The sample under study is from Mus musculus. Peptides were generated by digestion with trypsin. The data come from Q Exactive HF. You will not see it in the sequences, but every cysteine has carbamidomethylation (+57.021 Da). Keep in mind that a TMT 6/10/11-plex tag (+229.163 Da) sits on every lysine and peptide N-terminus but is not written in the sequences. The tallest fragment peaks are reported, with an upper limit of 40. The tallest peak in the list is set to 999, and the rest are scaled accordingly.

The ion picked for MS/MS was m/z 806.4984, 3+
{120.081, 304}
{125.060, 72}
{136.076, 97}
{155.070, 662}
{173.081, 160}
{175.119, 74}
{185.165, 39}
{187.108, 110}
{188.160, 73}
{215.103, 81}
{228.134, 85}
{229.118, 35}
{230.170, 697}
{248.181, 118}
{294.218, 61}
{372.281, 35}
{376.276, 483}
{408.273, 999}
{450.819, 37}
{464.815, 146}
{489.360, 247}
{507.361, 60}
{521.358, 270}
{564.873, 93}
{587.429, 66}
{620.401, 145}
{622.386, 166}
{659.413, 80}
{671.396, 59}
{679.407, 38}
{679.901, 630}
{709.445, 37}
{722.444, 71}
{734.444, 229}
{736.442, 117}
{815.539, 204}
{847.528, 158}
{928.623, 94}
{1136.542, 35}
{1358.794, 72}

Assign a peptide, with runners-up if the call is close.
KLDILSN(+0.98)DLVINMLK
Probability correct: 90%

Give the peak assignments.
228.134 = internal-IN | 229.118 = internal-LD | 230.170 = intact tag | 294.218 = b1++ | 376.276 = y1 | 408.273 = b3++ | 464.815 = b4++ | 489.360 = y2 | 521.358 = b5++ | 564.873 = b6++ | 587.429 = b1 | 620.401 = y3 | 622.386 = b7++ | 679.901 = b8++ | 734.444 = y4 | 736.442 = b9++ | 815.539 = b3 | 847.528 = y5 | 928.623 = b4 | 1358.794 = b8